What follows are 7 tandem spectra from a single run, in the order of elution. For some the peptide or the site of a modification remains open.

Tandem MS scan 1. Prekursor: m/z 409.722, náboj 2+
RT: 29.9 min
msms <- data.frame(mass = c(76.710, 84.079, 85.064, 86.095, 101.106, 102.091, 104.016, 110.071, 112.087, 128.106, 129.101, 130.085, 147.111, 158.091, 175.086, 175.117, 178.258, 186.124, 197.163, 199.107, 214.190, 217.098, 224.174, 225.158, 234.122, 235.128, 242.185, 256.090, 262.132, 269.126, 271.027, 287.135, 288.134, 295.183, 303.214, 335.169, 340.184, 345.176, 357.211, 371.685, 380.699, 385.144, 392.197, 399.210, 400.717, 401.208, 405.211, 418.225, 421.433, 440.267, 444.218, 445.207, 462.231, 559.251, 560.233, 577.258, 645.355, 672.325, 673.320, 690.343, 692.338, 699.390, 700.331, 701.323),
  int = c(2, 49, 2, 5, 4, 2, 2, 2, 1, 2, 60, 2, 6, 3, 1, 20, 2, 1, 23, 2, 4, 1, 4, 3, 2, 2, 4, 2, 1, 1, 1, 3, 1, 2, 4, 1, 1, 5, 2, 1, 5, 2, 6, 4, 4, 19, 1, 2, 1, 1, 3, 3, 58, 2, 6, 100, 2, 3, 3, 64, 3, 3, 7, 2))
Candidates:
1. KIDGTER, probability 0.99
Molecular formula: C33H59N11O13
Cleavages seen: 5 of 6
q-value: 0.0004
Peak identities:
y1 +R: 175.117
y3 +TE: 405.211
y4 +G: 462.231
y5 +D: 577.258
y6 +I: 690.343
b2 +KI: 242.185
b3 +D: 357.211
y1-NH3: 158.091
y2-NH3: 287.135
y4-H2O: 444.218
y4-NH3: 445.207
y5-H2O: 559.251
y5-NH3: 560.233
y6-H2O: 672.325
y6-NH3: 673.320
b2-H2O: 224.174
b2-NH3: 225.158
b3-NH3: 340.184
b4-NH3++: 199.107
a1: 101.106
a2: 214.190
precursor-H2O++: 400.717
precursor-NH3++: 401.208
imm K-NH3: 84.079
imm L/I: 86.095
imm R-NH3: 112.087

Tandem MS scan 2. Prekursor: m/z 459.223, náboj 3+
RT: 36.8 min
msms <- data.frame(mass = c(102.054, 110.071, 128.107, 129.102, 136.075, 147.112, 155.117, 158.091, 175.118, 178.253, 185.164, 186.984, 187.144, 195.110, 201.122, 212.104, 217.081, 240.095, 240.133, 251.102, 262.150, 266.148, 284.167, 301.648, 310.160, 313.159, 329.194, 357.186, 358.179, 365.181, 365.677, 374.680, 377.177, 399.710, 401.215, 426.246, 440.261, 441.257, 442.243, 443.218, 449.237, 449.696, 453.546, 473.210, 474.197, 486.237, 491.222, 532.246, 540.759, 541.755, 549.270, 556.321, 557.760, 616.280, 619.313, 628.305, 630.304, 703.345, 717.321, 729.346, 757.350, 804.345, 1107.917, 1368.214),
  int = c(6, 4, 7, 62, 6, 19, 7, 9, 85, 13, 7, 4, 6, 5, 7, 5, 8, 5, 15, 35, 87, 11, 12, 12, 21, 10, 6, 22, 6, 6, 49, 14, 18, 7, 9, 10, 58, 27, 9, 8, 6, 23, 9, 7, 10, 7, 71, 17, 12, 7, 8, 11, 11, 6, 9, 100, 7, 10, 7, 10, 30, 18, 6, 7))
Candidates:
1. (+42.01)-RNLSDEKNDSR, probability 0.80
Peak identities:
y1 +R: 175.118
y2 +S: 262.150
y3 +D: 377.177
y4 +N: 491.222
y5 +K: 619.313
y5++: 310.160
y6++ +E: 374.680
y9++ +LSD: 532.246
b2 +(+42.01)-RN: 313.159
b3 +L: 426.246
b5 +SD: 628.305
b6 +E: 757.350
b7++ +K: 443.218
b9++ +ND: 557.760
y1-NH3: 158.091
y4-H2O: 473.210
y4-NH3: 474.197
y5-NH3++: 301.648
y6-H2O++: 365.677
a6: 729.346
precursor-NH3+++: 453.546
int(LS): 201.122
imm E: 102.054

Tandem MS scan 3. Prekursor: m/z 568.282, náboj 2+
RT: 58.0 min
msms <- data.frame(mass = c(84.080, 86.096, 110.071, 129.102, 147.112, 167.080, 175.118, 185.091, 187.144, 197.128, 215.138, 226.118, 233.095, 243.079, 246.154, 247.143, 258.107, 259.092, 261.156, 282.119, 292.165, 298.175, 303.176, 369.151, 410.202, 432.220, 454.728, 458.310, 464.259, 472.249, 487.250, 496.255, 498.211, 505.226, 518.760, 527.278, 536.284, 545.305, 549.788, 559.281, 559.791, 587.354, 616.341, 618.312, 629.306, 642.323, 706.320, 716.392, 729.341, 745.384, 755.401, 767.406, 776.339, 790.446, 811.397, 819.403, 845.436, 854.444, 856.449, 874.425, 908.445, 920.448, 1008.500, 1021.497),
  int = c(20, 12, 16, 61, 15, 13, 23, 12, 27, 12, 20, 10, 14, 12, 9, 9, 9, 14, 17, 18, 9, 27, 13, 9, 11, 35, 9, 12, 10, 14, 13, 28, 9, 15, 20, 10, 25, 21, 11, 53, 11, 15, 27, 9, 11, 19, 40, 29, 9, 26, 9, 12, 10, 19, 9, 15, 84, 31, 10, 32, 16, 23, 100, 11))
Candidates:
1. SGHSFIM(+15.99)VNK, probability 0.99
Molecular formula: C49H78N14O15S
Cleavages seen: 7 of 9
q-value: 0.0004
Peak identities:
y1 +K: 147.112
y2 +N: 261.156
y6: 767.406
y7 +S: 854.444
y8++ +H: 496.255
b3 +SGH: 282.119
b4 +S: 369.151
b6 +FI: 629.306
b7 +M(+15.99): 776.339
y1-H2O: 129.102
y7-CH4SO: 790.446
y8-CH4SO++: 464.259
y8-H2O++: 487.250
b5-H2O: 498.211
precursor-CH4SO++: 536.284
precursor-H2O++: 559.281
imm K-NH3: 84.080
imm L/I: 86.096
imm H: 110.071

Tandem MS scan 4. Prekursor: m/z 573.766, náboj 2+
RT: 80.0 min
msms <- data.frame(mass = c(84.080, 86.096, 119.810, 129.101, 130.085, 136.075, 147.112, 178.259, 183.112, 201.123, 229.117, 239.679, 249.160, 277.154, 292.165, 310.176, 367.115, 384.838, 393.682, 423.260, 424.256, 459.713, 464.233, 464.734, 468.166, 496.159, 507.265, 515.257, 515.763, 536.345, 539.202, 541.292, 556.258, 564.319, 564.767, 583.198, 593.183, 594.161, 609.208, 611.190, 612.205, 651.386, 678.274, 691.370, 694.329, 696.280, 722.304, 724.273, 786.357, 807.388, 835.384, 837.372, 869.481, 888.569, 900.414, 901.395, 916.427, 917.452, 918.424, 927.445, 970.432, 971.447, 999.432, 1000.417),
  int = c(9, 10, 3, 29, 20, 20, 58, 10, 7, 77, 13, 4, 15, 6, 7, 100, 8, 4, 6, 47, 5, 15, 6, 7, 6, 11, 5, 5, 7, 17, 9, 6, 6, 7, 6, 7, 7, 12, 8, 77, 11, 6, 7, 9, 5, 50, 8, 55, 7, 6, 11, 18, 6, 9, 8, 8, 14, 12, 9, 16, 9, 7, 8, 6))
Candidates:
1. DINEDILYK + an aluminium ion in place of three protons (+23.958 Da) (site open), probability 0.90
Peak identities:
y1 +K: 147.112
y2 +Y: 310.176
y3 +L: 423.260
y4 +I: 536.345
y7 +NE(+23.96)D: 918.424
y7++: 459.713
b2 +DI: 229.117
b4 +NE(+23.96): 496.159
b5 +D: 611.190
b6 +I: 724.273
b7 +L: 837.372
b8 +Y: 1000.417
y1-H2O: 129.101
y1-NH3: 130.085
y2-H2O: 292.165
y6-H2O: 786.357
y6-H2O++: 393.682
y7-H2O: 900.414
y7-NH3: 901.395
b5-H2O: 593.183
b5-NH3: 594.161
a2: 201.123
a4: 468.166
a5: 583.198
a6: 696.280
precursor-H2O++: 564.767
int(LY-CO): 249.160
int(LY): 277.154
imm K-NH3: 84.080
imm L/I: 86.096
imm Y: 136.075

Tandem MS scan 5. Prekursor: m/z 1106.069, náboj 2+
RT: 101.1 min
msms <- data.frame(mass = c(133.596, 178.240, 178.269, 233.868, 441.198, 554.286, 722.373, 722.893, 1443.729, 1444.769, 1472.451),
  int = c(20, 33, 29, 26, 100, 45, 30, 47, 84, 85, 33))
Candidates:
1. DLPDLC[+71.0371]YLAKENSNFRLK as its M+1 isotope, probability 0.60
Peak identities:
b4: 441.198
b5 +L: 554.286

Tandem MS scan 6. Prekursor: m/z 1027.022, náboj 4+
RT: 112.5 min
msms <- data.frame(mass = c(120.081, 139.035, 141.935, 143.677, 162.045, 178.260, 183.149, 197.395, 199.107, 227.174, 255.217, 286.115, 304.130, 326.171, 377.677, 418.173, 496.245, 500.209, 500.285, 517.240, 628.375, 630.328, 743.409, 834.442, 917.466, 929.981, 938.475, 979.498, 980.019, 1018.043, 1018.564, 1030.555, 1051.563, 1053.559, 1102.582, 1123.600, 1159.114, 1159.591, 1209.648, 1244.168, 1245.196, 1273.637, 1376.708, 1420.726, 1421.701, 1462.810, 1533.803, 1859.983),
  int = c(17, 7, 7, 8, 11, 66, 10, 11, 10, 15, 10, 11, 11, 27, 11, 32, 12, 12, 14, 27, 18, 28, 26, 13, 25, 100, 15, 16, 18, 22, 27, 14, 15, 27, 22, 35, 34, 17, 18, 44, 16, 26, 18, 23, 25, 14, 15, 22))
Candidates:
1. (+42.01)-FNNVLLTADKFASAGYM(+15.99)VFVPDILFGDAISSDKPIDR, probability 0.35
Peak identities:
y4: 500.285
y5 +K: 628.375
y8 +SSD: 917.466
y9 +I: 1030.555
y12 +GDA: 1273.637
y13 +F: 1420.726
y14 +L: 1533.803
y17++ +PDI: 929.981
y18++ +V: 979.498
y20++ +VF: 1102.582
b2 +(+42.01)-FN: 304.130
b3 +N: 418.173
b4 +V: 517.240
b5 +L: 630.328
b6 +L: 743.409
b12: 1376.708
b2-H2O: 286.115
b4-NH3: 500.209
int(LL): 227.174
int(PDI): 326.171
imm F: 120.081

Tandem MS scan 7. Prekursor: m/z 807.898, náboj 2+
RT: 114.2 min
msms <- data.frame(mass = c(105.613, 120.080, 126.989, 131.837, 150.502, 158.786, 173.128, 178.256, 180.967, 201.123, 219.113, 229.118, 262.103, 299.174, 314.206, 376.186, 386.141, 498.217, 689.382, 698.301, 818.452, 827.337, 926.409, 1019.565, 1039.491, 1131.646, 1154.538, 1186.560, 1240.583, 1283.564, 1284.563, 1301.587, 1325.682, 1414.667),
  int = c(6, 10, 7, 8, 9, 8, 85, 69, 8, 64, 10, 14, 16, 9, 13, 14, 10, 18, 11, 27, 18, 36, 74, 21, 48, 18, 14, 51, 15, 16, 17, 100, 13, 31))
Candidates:
1. SLIDFLVEEATLNE with a sodium ion in place of a proton (+21.982 Da) (unlocalised), probability 0.90
Peak identities:
y2 +NE: 262.103
y6: 698.301
y7 +E: 827.337
y8 +V: 926.409
y9 +L: 1039.491
y10 +F: 1186.560
y11 +D: 1301.587
y12 +I: 1414.667
b2 +SL: 201.123
b3 +I: 314.206
b6 +DFL: 689.382
y11-H2O: 1283.564
y11-NH3: 1284.563
a2: 173.128
int(ID): 229.118
int(IDF): 376.186
imm F: 120.080

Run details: Recorded for this sample: organism: Saccharomyces cerevisiae. The protease used was trypsin. Method used for fragmentation: HCD.